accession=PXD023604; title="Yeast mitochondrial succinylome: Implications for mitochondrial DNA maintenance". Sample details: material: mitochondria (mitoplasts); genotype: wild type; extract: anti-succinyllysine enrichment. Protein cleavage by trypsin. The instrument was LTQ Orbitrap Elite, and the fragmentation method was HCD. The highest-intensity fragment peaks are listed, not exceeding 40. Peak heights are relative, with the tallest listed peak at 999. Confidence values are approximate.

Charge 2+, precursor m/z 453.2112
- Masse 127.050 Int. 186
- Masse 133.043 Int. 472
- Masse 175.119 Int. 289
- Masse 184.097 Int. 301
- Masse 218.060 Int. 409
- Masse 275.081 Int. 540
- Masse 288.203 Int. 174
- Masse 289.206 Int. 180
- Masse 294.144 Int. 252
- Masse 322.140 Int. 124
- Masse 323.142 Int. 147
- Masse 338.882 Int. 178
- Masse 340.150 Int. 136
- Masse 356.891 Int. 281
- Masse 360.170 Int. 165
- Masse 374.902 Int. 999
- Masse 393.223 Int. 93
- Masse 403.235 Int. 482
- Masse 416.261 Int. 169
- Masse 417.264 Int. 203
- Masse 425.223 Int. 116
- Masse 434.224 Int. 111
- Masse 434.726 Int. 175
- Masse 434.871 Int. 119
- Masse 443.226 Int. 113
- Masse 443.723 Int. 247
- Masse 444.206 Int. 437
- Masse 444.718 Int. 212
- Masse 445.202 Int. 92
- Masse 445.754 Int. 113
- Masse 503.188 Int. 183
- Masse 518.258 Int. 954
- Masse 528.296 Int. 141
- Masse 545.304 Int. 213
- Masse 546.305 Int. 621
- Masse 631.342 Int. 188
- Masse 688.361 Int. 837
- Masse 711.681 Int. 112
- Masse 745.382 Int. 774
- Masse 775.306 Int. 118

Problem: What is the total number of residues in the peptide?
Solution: It has 7 residues.

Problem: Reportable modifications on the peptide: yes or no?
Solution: Yes. The peptide carries the following: carbamidomethylation on C1 and succinylation on K6.

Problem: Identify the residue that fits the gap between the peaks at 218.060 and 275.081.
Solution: The gap comes to 57.021. The residue that fits is glycine (G), residue mass 57.021.

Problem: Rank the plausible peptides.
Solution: C(cam)GGIDK(succ)R
Certainty: very high

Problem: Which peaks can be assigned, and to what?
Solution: [(133.04, "a1"), (175.12, "y1"), (218.06, "b2"), (275.08, "b3"), (403.24, "y2"), (444.21, "prec-H2O^2"), (503.19, "b5"), (518.26, "y3"), (631.34, "y4"), (688.36, "y5"), (745.38, "y6")]